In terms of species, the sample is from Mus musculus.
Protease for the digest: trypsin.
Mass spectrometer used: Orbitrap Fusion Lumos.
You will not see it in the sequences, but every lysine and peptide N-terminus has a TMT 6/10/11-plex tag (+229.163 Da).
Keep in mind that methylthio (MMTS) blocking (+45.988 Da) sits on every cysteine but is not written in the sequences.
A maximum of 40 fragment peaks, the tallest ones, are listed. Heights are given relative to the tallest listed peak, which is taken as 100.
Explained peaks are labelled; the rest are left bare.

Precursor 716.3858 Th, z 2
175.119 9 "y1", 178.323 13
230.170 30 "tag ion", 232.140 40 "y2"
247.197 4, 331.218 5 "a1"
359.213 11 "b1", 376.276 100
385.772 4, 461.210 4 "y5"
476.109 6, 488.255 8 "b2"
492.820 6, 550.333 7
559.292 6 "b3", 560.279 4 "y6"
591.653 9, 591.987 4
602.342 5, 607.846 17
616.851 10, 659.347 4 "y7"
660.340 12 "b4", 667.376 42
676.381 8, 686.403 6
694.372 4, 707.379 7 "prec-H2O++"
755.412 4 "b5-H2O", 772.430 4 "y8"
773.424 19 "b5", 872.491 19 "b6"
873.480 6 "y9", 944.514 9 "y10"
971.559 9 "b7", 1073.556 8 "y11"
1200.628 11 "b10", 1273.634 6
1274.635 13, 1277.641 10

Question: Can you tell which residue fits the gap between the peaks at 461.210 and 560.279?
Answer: The step is 99.069; valine (V) has residue mass 99.068 and matches it.

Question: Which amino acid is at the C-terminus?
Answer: Arginine, i.e. R.

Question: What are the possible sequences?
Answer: Q[Deamidated]EATLVVGGDGR
Reliability: very high

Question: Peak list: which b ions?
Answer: b1, b2, b3, b4, b5, b6, b7 and b10.

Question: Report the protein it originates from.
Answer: Phosphoglucomutase-1 (Pgm1, Q9D0F9), residues 53 to 64.

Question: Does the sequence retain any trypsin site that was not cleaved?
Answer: The peptide contains none.

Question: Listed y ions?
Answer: y1, y2, y5, y6, y7, y8, y9, y10 and y11.